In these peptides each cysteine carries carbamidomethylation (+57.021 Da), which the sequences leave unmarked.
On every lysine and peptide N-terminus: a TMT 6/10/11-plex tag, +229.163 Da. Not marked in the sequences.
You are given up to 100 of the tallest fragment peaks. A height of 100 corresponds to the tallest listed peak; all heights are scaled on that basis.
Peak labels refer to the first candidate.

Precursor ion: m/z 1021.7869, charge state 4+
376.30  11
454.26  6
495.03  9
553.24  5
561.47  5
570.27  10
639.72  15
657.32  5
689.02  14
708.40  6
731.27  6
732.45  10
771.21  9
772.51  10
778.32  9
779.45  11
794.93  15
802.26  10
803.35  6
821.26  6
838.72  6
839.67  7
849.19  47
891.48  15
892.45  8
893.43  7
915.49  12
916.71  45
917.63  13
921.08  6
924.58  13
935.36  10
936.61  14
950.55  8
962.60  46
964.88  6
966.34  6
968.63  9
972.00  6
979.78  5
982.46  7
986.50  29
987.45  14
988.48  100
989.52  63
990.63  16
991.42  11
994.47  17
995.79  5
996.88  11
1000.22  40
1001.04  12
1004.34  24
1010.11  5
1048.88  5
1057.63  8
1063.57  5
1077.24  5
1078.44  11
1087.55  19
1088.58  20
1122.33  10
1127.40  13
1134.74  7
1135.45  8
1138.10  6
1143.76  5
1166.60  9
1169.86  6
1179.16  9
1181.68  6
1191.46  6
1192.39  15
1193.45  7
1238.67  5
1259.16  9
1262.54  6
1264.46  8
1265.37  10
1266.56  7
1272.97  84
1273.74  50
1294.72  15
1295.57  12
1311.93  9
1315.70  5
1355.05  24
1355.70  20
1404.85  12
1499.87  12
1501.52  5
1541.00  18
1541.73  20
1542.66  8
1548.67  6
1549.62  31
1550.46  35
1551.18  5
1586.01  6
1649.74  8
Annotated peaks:
mz,ion
570.27,y6
891.48,y9
988.48,y10
495.03,y10++
1087.55,y11
1078.44,y20++
1127.40,y21++
1355.05,y25++
936.61,y26+++
1501.52,y28++
1549.62,y29++
731.27,b5
802.26,b6
915.49,b7
986.50,b8
689.02,b12++
732.45,b13++
916.71,b16++
1134.74,b20++
1272.97,b22++
849.19,b22+++
962.60,b25+++
1000.22,b26+++
553.24,y6-NH3
803.35,b6 isotope
892.45,y9 isotope
987.45,b8 isotope
989.52,y10 isotope
Leading candidate: DSQNGAIAPGHVSVIRPPQNLYPENIVPSFSPGPSGR (almost certain, 99%)
Modified residues: only the fixed ones
Molecular formula: C178[13C]4H284N51[15N]O55
Theoretical neutral mass: 4083.1129 Da
Mass error: +1.4 ppm
Cleavages seen: 17 of 36
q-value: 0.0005
Source protein: TRAF-type zinc finger domain-containing protein 1 (TRAFD1, O14545)
Protein positions: 500-536
Organism: Homo sapiens
Measured neutral mass: 4083.118 Da
Residues the ladder does not order: D1-G5, G10-H11, V14-R16, P18-N20, L21-Y22, P23-N25, S29-S31, P32-R37

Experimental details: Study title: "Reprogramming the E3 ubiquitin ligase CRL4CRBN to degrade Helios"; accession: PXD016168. Source organism: Homo sapiens. Conditions of this sample: run type: fraction series; strain: Jurkat; material: cells; health: T-cell acute lymphoblastic leukemia cell line; time: 4 hours; tmt channels: vehicle (DMSO) x3, ALV1 1 µM, ALV2 1 µM; fraction: 2. enzyme=trypsin. Tandem mass spectra were obtained on Orbitrap Fusion Lumos by means of CID fragmentation. Fragment tolerance: 0.5 m/z.